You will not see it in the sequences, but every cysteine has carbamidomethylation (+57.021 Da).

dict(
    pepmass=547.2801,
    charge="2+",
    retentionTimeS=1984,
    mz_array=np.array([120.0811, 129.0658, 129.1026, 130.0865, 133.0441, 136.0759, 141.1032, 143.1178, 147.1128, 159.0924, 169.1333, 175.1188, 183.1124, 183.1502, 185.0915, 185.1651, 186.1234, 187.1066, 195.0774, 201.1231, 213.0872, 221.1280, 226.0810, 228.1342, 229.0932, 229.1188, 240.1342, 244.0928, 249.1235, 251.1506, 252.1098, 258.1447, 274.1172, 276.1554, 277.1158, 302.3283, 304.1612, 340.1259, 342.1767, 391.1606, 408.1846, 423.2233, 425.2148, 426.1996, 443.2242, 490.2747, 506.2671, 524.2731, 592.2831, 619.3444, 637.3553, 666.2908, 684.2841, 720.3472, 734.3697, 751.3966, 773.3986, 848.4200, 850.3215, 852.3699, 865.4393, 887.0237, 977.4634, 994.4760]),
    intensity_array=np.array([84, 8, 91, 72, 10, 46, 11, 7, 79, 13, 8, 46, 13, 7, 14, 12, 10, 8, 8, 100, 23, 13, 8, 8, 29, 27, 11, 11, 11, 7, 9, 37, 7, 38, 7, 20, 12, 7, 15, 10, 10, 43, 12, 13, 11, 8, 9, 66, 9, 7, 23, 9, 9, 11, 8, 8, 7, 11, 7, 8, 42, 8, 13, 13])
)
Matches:
- VENNLTFEK | secure
PTMs: none
Error: +0.5 ppm
Bond coverage: 8 of 8
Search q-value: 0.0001
Residues whose order the peaks leave open: none
Fragment annotation: 120.08 F immonium, 129.10 y1-H2O, 130.09 y1-NH3, 147.11 y1, 201.12 a2, 221.13 internal TF-CO, 226.08 internal EN-H2O, 228.13 internal NL, 229.09 internal NN, 229.12 b2, 244.09 internal EN, 249.12 internal TF, 258.14 y2-H2O, 276.16 y2, 277.12 internal FE, 342.18 internal NNL, 423.22 y3, 443.22 internal NNLT, 506.27 y4-H2O, 524.27 y4, 619.34 y5-H2O, 637.36 y5, 734.37 y6-NH3, 751.40 y6, 848.42 y7-NH3, 865.44 y7, 977.46 y8-NH3, 994.48 y8

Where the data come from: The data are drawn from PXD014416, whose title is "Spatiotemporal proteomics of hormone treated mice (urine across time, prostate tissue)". Sample organism: Mus musculus. The sample: material: prostate; treatment: untreated; time: 8 weeks. The proteins underwent trypsin digestion. Note that the data were acquired on Q Exactive with HCD fragmentation.